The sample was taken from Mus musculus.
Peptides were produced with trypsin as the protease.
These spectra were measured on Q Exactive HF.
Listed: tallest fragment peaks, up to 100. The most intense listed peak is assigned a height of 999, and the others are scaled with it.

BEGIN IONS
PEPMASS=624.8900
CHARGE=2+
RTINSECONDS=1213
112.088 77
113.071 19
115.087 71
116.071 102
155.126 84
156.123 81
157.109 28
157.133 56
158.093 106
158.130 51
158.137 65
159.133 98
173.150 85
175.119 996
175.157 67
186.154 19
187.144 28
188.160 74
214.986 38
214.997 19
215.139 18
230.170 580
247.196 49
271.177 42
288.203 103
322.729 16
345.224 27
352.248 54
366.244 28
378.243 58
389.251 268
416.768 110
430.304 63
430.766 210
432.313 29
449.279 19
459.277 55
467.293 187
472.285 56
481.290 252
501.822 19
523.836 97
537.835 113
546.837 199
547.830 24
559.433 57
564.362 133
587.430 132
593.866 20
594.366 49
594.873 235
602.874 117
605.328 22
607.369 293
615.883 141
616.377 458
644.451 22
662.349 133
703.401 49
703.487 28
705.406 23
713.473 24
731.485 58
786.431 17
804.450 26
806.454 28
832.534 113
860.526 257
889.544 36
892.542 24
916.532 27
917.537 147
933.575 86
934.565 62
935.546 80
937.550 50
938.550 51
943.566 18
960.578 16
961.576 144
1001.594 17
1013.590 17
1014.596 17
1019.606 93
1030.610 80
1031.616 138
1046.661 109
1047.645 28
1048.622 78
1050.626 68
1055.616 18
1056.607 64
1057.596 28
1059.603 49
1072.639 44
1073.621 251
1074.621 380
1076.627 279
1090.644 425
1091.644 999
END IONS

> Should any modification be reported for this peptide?
The answer is yes: a TMT 6/10/11-plex tag on the N-terminus and a TMT 6/10/11-plex tag on K1.

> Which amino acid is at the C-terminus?
Residue: arginine (R).

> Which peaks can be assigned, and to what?
y1 +R 175.119 | y2 +L 288.203 | y3 +T 389.251 | y5 +SE 605.328 | y6 +G 662.349 | b1 +[TMT6plex]-K[TMT6plex] 587.430 | b2 +G 644.451 | b3 +S 731.485 | b4 +E 860.526 | b4^2+ 430.766 | b5 +T 961.576 | b5^2+ 481.290 | b6^2+ +L 537.835 | y1-H2O 157.109 | y1-NH3 158.093 | y2-NH3 271.177 | b3-H2O 713.473 | b5-H2O 943.566 | b5-H2O^2+ 472.285 | a1 559.433 | a3 703.487 | a4 832.534 | a5 933.575 | precursor-H2O^2+ 615.883 | precursor-NH3^2+ 616.377 | immonium R-NH3 112.088 | cleaved tag 230.170

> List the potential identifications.
[TMT6plex]-K[TMT6plex]GSETLR
How sure: 99%
Next best: none in contention

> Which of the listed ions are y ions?
y1, y2, y3, y5 and y6.

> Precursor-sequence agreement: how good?
A theoretical m/z of 624.8874 puts the error at +4.1 ppm.

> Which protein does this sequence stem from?
Obscurin (Obscn, A2AAJ9), residues 4076 to 4082.